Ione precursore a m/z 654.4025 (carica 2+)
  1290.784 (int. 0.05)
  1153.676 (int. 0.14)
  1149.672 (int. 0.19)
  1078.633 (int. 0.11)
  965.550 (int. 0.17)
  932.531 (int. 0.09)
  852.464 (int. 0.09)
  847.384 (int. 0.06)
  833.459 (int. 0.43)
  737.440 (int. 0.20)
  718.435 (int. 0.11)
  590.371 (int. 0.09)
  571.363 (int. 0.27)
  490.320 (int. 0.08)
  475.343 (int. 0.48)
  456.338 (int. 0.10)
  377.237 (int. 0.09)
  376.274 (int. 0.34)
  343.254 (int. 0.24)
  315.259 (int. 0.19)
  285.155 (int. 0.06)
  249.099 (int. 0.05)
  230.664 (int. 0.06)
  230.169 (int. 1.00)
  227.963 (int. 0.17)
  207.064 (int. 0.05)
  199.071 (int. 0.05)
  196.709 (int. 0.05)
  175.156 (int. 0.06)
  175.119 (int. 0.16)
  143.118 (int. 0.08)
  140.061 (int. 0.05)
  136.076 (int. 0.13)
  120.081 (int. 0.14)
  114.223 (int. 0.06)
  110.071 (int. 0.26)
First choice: [TMT6plex]-ILDFDVK[TMT6plex] 99%
PTMs: a TMT 6/10/11-plex tag on the N-terminus and a TMT 6/10/11-plex tag on K7
Calculated monoisotopic mass: 1306.7902 Da
Precursor mass error: +0.2 ppm
Intensity explained: 66%
Backbone bonds with an ion: 6 of 6
Protein match: HECT-type E3 ubiquitin transferase (HUWE1, X2JF73)
Position in protein: 4768-4774
Taxon: Drosophila melanogaster
Order taken from the database: none
Assignments:
  1290.784 (int. 0.05) <n/a>
  1153.676 (int. 0.14) <n/a>
  1149.672 (int. 0.19) <n/a>
  1078.633 (int. 0.11) <n/a>
  965.550 (int. 0.17) <y6>
  932.531 (int. 0.09) <b6>
  852.464 (int. 0.09) <y5>
  847.384 (int. 0.06) <n/a>
  833.459 (int. 0.43) <b5>
  737.440 (int. 0.20) <y4>
  718.435 (int. 0.11) <b4>
  590.371 (int. 0.09) <y3>
  571.363 (int. 0.27) <b3>
  490.320 (int. 0.08) <n/a>
  475.343 (int. 0.48) <y2>
  456.338 (int. 0.10) <b2>
  377.237 (int. 0.09) <n/a>
  376.274 (int. 0.34) <y1>
  343.254 (int. 0.24) <b1>
  315.259 (int. 0.19) <a1>
  285.155 (int. 0.06) <n/a>
  249.099 (int. 0.05) <n/a>
  230.664 (int. 0.06) <n/a>
  230.169 (int. 1.00) <intact tag>
  227.963 (int. 0.17) <n/a>
  207.064 (int. 0.05) <n/a>
  199.071 (int. 0.05) <n/a>
  196.709 (int. 0.05) <n/a>
  175.156 (int. 0.06) <n/a>
  175.119 (int. 0.16) <n/a>
  143.118 (int. 0.08) <n/a>
  140.061 (int. 0.05) <n/a>
  136.076 (int. 0.13) <n/a>
  120.081 (int. 0.14) <imm F>
  114.223 (int. 0.06) <n/a>
  110.071 (int. 0.26) <n/a>

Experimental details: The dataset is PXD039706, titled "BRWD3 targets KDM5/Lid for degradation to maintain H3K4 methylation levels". The material is from Drosophila melanogaster. Sample details: material: embryos; time: 18-24 h after egg laying; extract: anti-HA immunoprecipitation; mixed conditions: BRWD3-HA IP and Oregon-R control IP, 3 replicates each. The sample was digested using trypsin. The fragmentation method was HCD, and the measurements were made on Orbitrap Fusion.